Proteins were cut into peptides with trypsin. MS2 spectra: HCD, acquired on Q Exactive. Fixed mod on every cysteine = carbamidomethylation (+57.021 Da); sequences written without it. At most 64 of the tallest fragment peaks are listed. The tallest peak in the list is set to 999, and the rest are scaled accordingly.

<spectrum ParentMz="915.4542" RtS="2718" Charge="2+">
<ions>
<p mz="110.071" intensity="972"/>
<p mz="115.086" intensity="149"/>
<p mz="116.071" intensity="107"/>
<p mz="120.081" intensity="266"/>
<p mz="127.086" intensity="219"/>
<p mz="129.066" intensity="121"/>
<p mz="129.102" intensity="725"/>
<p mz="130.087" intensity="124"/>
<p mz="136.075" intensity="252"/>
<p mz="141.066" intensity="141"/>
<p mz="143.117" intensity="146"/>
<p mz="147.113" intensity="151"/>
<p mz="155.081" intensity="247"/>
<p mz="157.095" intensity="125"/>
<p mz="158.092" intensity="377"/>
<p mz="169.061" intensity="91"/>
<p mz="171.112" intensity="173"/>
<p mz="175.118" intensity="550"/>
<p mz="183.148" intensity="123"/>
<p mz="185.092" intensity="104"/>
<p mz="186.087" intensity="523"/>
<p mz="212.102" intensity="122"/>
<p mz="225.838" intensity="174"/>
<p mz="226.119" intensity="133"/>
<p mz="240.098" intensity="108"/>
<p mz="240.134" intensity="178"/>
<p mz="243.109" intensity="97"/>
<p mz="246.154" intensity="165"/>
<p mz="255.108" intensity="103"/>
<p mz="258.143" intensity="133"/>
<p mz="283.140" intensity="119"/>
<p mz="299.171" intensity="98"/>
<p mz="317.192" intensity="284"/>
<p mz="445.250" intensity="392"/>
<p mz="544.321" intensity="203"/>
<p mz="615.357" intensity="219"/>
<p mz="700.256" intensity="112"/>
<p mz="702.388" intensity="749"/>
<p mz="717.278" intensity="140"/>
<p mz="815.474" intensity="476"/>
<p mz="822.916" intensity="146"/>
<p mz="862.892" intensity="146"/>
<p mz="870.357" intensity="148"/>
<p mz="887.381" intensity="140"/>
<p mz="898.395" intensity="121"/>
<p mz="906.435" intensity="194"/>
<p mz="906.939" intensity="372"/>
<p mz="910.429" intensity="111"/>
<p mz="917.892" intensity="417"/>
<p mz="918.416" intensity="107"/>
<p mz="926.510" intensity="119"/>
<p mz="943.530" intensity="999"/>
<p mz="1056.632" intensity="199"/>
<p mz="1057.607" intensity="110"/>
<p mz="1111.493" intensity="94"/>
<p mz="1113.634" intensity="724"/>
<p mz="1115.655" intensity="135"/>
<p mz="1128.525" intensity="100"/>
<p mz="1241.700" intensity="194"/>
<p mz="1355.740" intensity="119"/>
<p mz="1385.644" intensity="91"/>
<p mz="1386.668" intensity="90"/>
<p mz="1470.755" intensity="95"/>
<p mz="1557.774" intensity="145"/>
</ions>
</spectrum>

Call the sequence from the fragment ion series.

The 2+ precursor at m/z 915.4542 corresponds to a neutral mass of 1828.894 Da.

y ions, from the C-terminus, starting at water plus a proton (19.018):
y1 175.118: +156.100 = R
y2 246.154: +71.036 = A
y3 317.192: +71.038 = A
y4 445.250: +128.058 = Q
y5 544.321: +99.071 = V
y6 615.357: +71.036 = A
y7 702.388: +87.031 = S
y8 815.474: +113.086 = L/I
y9 943.530: +128.056 = Q
y11 1113.634: +170.104 = a gap that could be A + V, or G + L/I
y12 1241.700: +128.066 = Q
y13 1355.740: +114.040 = N
y14 1470.755: +115.015 = D
From the last y ion up to MH+: 359.15 = a stretch of undetermined residues

b series (read from the N-terminus; start 1.007, a proton):
b2 186.087: +185.080 = a gap that could be A + N, or G + Q
b? 717.278: +531.191 = a stretch of undetermined residues
b? 887.381: +170.103 = a gap that could be A + V, or G + L/I
b? 1128.525: +241.144 = a gap that could be L/I + Q

The complement of y 1470.755 lies 174.07 from b 186.087: possibly S + S

Combined: <gap 185.080><gap 174.07>DNQ<gap 170.103>QLSAVQAAR. These steps give only the mass of each gap. Each L may be isoleucine.

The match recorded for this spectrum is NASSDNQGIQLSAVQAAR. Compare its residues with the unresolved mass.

Gap 185.080 -> NA (185.080)
Gap 174.07 -> SS (174.064)
Gap 170.103 -> GI (170.106)
The peptide's calculated mass is 1828.903 Da.

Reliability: very strong
Annotation: 175.118 = y1, 246.154 = y2, 317.192 = y3, 445.250 = y4, 544.321 = y5, 615.357 = y6, 702.388 = y7, 815.474 = y8, 943.530 = y9, 1113.634 = y11, 1241.700 = y12, 1355.740 = y13, 1470.755 = y14, 822.916 = y16²⁺, 186.087 = b2, 717.278 = b7, 887.381 = b9, 1128.525 = b11, 926.510 = y9-NH3, 169.061 = b2-NH3, 255.108 = b3-H2O, 700.256 = b7-NH3, 870.357 = b9-NH3, 1111.493 = b11-NH3, 158.092 = a2, 906.939 = parent-NH3²⁺, 143.117 = internal-GI-CO, 171.112 = internal-GI, 240.134 = internal-SAV-H2O, 243.109 = internal-NQ, 258.143 = internal-SAV, 299.171 = internal-QGI